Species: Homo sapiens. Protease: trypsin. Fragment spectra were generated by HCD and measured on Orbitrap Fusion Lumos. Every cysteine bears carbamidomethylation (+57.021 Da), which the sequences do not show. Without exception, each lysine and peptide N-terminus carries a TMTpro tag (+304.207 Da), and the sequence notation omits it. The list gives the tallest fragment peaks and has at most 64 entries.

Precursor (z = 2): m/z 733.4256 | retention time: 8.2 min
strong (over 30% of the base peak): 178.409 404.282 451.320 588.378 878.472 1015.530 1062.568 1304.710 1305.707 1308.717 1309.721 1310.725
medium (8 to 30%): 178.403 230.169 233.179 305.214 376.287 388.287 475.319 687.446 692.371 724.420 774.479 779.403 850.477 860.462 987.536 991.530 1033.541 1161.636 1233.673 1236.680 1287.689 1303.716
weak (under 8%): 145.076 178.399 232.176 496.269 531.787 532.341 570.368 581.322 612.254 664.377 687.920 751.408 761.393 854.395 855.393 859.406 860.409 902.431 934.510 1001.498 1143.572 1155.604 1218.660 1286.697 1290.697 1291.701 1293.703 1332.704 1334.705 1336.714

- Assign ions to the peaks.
  m/z 451.320: y1+ +K
m/z 588.378: y2+ +H
m/z 687.446: y3+ +V
m/z 774.479: y4+ +S
m/z 934.510: y5+ +C
m/z 991.530: y6+ +G
m/z 496.269: y6++
m/z 1062.568: y7+ +A
m/z 531.787: y7++
m/z 404.282: b1+ +V
m/z 475.319: b2+ +A
m/z 532.341: b3+ +G
m/z 692.371: b4+ +C
m/z 779.403: b5+ +S
m/z 878.472: b6+ +V
m/z 1015.530: b7+ +H
m/z 570.368: y2-H2O+
m/z 761.393: b5-H2O+
m/z 860.462: b6-H2O+
m/z 376.287: a1+
m/z 664.377: a4+
m/z 751.408: a5+
m/z 850.477: a6+
m/z 987.536: a7+
m/z 724.420: p-H2O++
m/z 305.214: tag ion

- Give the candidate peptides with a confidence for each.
  1. VAGCSVHK	0.99

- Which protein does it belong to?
  RNA-binding protein Raly (RALY, Q9UKM9), residues 48 to 55.

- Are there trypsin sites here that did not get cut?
  No.

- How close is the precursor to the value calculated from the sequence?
  theoretical_mz=733.4257; error=-0.1 ppm.